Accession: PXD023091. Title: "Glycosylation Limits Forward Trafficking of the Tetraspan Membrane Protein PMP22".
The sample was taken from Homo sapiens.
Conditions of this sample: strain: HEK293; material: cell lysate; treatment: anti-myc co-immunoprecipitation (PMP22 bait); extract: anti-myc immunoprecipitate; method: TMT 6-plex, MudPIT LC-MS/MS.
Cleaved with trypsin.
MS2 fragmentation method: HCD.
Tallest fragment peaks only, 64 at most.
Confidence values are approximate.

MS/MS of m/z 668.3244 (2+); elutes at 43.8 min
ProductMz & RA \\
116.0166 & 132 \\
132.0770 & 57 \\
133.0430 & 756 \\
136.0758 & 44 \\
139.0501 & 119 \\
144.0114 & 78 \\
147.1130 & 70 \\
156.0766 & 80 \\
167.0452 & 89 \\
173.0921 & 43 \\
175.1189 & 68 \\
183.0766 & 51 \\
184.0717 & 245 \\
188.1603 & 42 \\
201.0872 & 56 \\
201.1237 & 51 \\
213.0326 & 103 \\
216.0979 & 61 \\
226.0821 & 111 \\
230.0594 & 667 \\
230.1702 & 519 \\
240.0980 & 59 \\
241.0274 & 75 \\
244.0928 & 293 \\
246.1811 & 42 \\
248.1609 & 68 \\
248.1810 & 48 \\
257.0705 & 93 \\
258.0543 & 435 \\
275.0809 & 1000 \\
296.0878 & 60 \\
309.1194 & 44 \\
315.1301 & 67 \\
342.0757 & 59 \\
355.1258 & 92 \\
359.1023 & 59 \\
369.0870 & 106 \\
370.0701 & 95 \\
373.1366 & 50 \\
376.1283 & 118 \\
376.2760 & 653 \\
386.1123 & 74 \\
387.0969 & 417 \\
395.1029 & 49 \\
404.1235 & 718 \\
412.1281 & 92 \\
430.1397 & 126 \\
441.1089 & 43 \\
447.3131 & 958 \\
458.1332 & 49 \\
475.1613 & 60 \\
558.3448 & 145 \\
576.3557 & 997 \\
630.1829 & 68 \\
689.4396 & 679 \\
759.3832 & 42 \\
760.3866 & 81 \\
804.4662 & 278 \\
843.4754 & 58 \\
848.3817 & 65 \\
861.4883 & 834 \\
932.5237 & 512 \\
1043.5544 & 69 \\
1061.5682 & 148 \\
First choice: C[Carbamidomethyl]NEAGDIEAK[TMT6plex] (prob. 99%)
Formula: C51[13C]4H91N14[15N]O21S
Monoisotopic mass: 1334.6339 Da
Mass error: +0.2 ppm
Bonds covered: 8 of 9
Source protein: Protein FRG1 (FRG1, Q14331)
Taxon: Homo sapiens
Observed mass: 1334.634 Da
Order not shown by the fragments: C1-N2
Interpreted peaks: 376.2760 y1, 447.3131 y2, 576.3557 y3, 689.4396 y4, 804.4662 y5, 861.4883 y6, 932.5237 y7, 1061.5682 y8, 275.0809 b2, 404.1235 b3, 475.1613 b4, 558.3448 y3-18, 843.4754 y6-18, 1043.5544 y8-18, 257.0705 b2-18, 258.0543 b2-17, 386.1123 b3-18, 387.0969 b3-17, 458.1332 b4-17, 630.1829 b6-17, 133.0430 a1, 376.1283 a3, 173.0921 EA-28 internal, 183.0766 EA-18 internal, 201.0872 EA internal, 216.0979 NE-28 internal, 226.0821 NE-18 internal, 244.0928 NE internal, 315.1301 NEA internal, 373.1366 EAGD internal, 230.1702 tag ion